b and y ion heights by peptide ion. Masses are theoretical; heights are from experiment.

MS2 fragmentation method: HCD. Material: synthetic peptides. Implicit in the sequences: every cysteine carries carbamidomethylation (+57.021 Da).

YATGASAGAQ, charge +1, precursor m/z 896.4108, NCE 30
<pre>
(147.076 | 999) [y1]
(218.114 | 539) [y2]
(235.108 | 230) [b2]
(275.135 | 609) [y3]
(336.155 | 240) [b3]
(346.172 | 450) [y4]
(393.177 | 190) [b4]
(433.204 | 859) [y5]
(464.214 | 529) [b5]
(504.241 | 220) [y6]
(551.246 | 350) [b6]
(561.263 | 270) [y7]
(622.283 | 350) [b7]
(662.310 | 500) [y8]
(679.305 | 539) [b8]
(750.342 | 300) [b9]
</pre>

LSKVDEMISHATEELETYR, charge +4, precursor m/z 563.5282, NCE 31
<pre>
(175.119 | 220) [y1]
(201.123 | 70) [b2]
(220.119 | 40) [y3++]
(329.218 | 50) [b3]
(338.182 | 190) [y2]
(341.182 | 30) [y5++]
(428.287 | 100) [b4]
(439.230 | 789) [y3]
(524.252 | 10) [b14+++]
(543.314 | 40) [b5]
(568.273 | 999) [y4]
(570.790 | 50) [b10++]
(606.308 | 70) [b11++]
(624.796 | 40) [y10++]
(656.832 | 130) [b12++]
(668.312 | 50) [y11++]
(672.356 | 100) [b6]
(681.357 | 230) [y5]
(713.341 | 70) [y18+++]
(721.353 | 250) [b13++]
(724.854 | 30) [y12++]
(785.875 | 519) [b14++]
(803.397 | 110) [b7]
(810.399 | 60) [y6]
(842.417 | 40) [b15++]
(916.481 | 40) [b8]
(939.442 | 20) [y7]
(961.944 | 10) [y16++]
(1003.513 | 20) [b9]
(1040.490 | 30) [y8]
(1111.527 | 10) [y9]
</pre>

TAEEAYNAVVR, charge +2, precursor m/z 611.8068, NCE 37
<pre>
(173.092 | 999) [b2]
(175.119 | 364) [y1]
(274.187 | 176) [y2]
(302.135 | 212) [b3]
(373.256 | 153) [y3]
(431.177 | 59) [b4]
(444.293 | 247) [y4]
(502.214 | 24) [b5]
(558.336 | 482) [y5]
(721.399 | 576) [y6]
(792.436 | 646) [y7]
(921.479 | 447) [y8]
(1050.521 | 388) [y9]
(1121.559 | 47) [y10]
</pre>

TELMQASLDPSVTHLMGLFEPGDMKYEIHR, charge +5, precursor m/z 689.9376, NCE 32
<pre>
(175.119 | 180) [y1]
(231.098 | 360) [b2]
(312.178 | 60) [y2]
(326.173 | 40) [y7+++]
(344.182 | 330) [b3]
(415.873 | 70) [y10+++]
(423.235 | 60) [y6++]
(425.262 | 90) [y3]
(475.222 | 130) [b4]
(488.755 | 150) [y7++]
(546.269 | 70) [y8++]
(554.305 | 120) [y4]
(574.779 | 50) [y9++]
(603.281 | 120) [b5]
(623.306 | 999) [y10++]
(674.318 | 120) [b6]
(687.827 | 40) [y11++]
(691.673 | 90) [y17+++]
(717.368 | 320) [y5]
(725.356 | 90) [y18+++]
(758.378 | 40) [y19+++]
(761.350 | 140) [b7]
(787.389 | 120) [y20+++]
(817.903 | 50) [y13++]
(819.740 | 539) [y21+++]
(845.463 | 120) [y6]
(846.414 | 170) [y14++]
(858.082 | 100) [y22+++]
(911.934 | 190) [y15++]
(968.476 | 130) [y16++]
(976.503 | 100) [y7]
(989.461 | 30) [b9]
(1037.006 | 100) [y17++]
(1087.530 | 130) [y18++]
(1091.530 | 40) [y8]
(1148.552 | 60) [y9]
(1245.604 | 330) [y10]
(1374.647 | 30) [y11]
</pre>

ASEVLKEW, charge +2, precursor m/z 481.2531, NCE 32
<pre>
(159.076 | 529) [b2]
(205.097 | 999) [y1]
(288.119 | 290) [b3]
(334.140 | 160) [y2]
(387.187 | 120) [b4]
(462.235 | 899) [y3]
(575.319 | 839) [y4]
(674.387 | 529) [y5]
(757.409 | 80) [b7]
(803.430 | 200) [y6]
(890.462 | 90) [y7]
</pre>

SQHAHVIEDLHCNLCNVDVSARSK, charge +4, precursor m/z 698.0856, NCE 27
<pre>
(147.113 | 80) [y1]
(216.098 | 110) [b2]
(324.195 | 150) [y6++]
(330.664 | 70) [b6++]
(353.157 | 100) [b3]
(381.709 | 150) [y7++]
(424.194 | 100) [b4]
(431.243 | 160) [y8++]
(461.283 | 90) [y4]
(509.241 | 90) [b9++]
(514.569 | 130) [b13+++]
(548.315 | 669) [y5]
(552.263 | 180) [b14+++]
(565.783 | 50) [b10++]
(591.623 | 360) [y15+++]
(605.607 | 60) [b15+++]
(629.965 | 60) [y16+++]
(634.313 | 140) [b11++]
(643.621 | 140) [b16+++]
(647.383 | 440) [y6]
(660.321 | 220) [b6]
(672.979 | 50) [y17+++]
(681.843 | 50) [y12++]
(714.328 | 90) [b12++]
(761.859 | 110) [y13++]
(762.410 | 999) [y7]
(771.349 | 260) [b13++]
(789.383 | 70) [y20+++]
(827.891 | 480) [b14++]
(830.388 | 140) [y14++]
(858.748 | 210) [y22+++]
(861.479 | 150) [y8]
(901.434 | 70) [y23+++]
(902.448 | 80) [b8]
(907.907 | 210) [b15++]
(944.444 | 50) [y16++]
(964.928 | 629) [b16++]
(975.522 | 90) [y9]
(1008.965 | 70) [y17++]
(1014.462 | 110) [b17++]
(1017.475 | 180) [b9]
(1065.507 | 80) [y18++]
(1071.976 | 330) [b18++]
(1135.552 | 80) [y10]
</pre>

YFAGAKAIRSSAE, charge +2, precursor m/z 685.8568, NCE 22
<pre>
(148.060 | 40) [y1]
(219.098 | 30) [y2]
(311.139 | 340) [b2]
(382.176 | 160) [b3]
(393.162 | 20) [y4]
(431.243 | 20) [y8++]
(439.198 | 90) [b4]
(466.762 | 20) [y9++]
(489.780 | 80) [b9++]
(495.272 | 250) [y10++]
(510.235 | 190) [b5]
(530.791 | 999) [y11++]
(533.296 | 50) [b10++]
(549.263 | 160) [y5]
(576.812 | 190) [b11++]
(604.325 | 360) [y12++]
(612.330 | 460) [b12++]
(638.330 | 110) [b6]
(662.347 | 210) [y6]
(709.367 | 150) [b7]
(733.384 | 470) [y7]
(822.451 | 80) [b8]
(861.479 | 280) [y8]
(932.516 | 80) [y9]
(978.552 | 20) [b9]
(989.537 | 200) [y10]
(1060.575 | 210) [y11]
</pre>

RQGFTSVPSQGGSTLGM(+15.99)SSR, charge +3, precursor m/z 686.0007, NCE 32
<pre>
(175.119 | 30) [y1]
(262.151 | 20) [y2]
(342.188 | 10) [b3]
(349.183 | 50) [y3]
(388.706 | 10) [b7++]
(496.218 | 50) [y4]
(548.756 | 20) [y11++]
(553.240 | 310) [y5]
(573.289 | 40) [b11++]
(590.305 | 30) [b5]
(640.799 | 200) [y13++]
(666.324 | 140) [y6]
(677.337 | 330) [b6]
(767.372 | 110) [y7]
(776.405 | 999) [b7]
(854.404 | 80) [y8]
(886.418 | 20) [y18++]
(911.425 | 110) [y9]
(960.490 | 80) [b9]
(968.447 | 310) [y10]
(1088.548 | 50) [b10]
(1096.505 | 60) [y11]
(1145.570 | 20) [b11]
(1183.537 | 80) [y12]
(1202.591 | 20) [b12]
(1280.590 | 100) [y13]
</pre>

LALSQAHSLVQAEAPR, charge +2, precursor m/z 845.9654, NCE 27
<pre>
(175.119 | 70) [y1]
(185.128 | 180) [b2]
(272.172 | 290) [y2]
(298.213 | 130) [b3]
(343.209 | 470) [y3]
(385.245 | 80) [b4]
(472.251 | 100) [y4]
(513.303 | 90) [b5]
(543.289 | 280) [y5]
(554.299 | 240) [y10++]
(584.340 | 250) [b6]
(589.817 | 120) [y11++]
(653.847 | 90) [y12++]
(671.347 | 509) [y6]
(697.363 | 699) [y13++]
(721.399 | 350) [b7]
(753.905 | 470) [y14++]
(770.416 | 430) [y7]
(789.423 | 150) [y15++]
(808.431 | 230) [b8]
(883.500 | 410) [y8]
(921.515 | 150) [b9]
(970.532 | 909) [y9]
(1020.584 | 280) [b10]
(1107.591 | 999) [y10]
(1148.642 | 90) [b11]
(1178.628 | 539) [y11]
(1219.679 | 50) [b12]
(1306.686 | 110) [y12]
(1348.722 | 240) [b13]
(1393.718 | 140) [y13]
(1419.759 | 170) [b14]
</pre>

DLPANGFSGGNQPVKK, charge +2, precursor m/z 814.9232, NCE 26
<pre>
(147.113 | 20) [y1]
(229.118 | 20) [b2]
(275.208 | 20) [y2]
(326.171 | 20) [b3]
(397.208 | 30) [b4]
(471.329 | 80) [y4]
(559.801 | 20) [y11++]
(616.823 | 70) [y12++]
(700.868 | 999) [y14++]
(757.410 | 90) [y15++]
(827.473 | 60) [y8]
(914.505 | 80) [y9]
(1061.574 | 60) [y10]
(1118.595 | 110) [y11]
(1232.638 | 30) [y12]
(1303.675 | 30) [y13]
(1400.728 | 60) [y14]
</pre>

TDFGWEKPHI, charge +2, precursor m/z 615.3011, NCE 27
<pre>
(132.102 | 30) [y1]
(217.082 | 410) [b2]
(269.161 | 120) [y2]
(364.150 | 100) [b3]
(366.214 | 360) [y3]
(405.219 | 70) [y6++]
(421.172 | 110) [b4]
(433.730 | 160) [y7++]
(494.309 | 180) [y4]
(507.264 | 999) [y8++]
(549.754 | 140) [b9++]
(564.777 | 190) [y9++]
(607.251 | 50) [b5]
(623.351 | 320) [y5]
(736.294 | 40) [b6]
(809.430 | 250) [y6]
(866.452 | 559) [y7]
(1013.520 | 240) [y8]
(1098.500 | 50) [b9]
(1128.547 | 30) [y9]
</pre>

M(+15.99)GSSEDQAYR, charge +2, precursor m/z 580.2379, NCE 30
<pre>
(175.119 | 290) [y1]
(205.064 | 839) [b2]
(292.096 | 180) [b3]
(338.182 | 250) [y2]
(379.128 | 20) [b4]
(409.219 | 440) [y3]
(434.693 | 20) [y7++]
(537.278 | 460) [y4]
(623.198 | 20) [b6]
(652.305 | 629) [y5]
(781.348 | 450) [y6]
(868.380 | 999) [y7]
(955.412 | 529) [y8]
(1012.433 | 500) [y9]
</pre>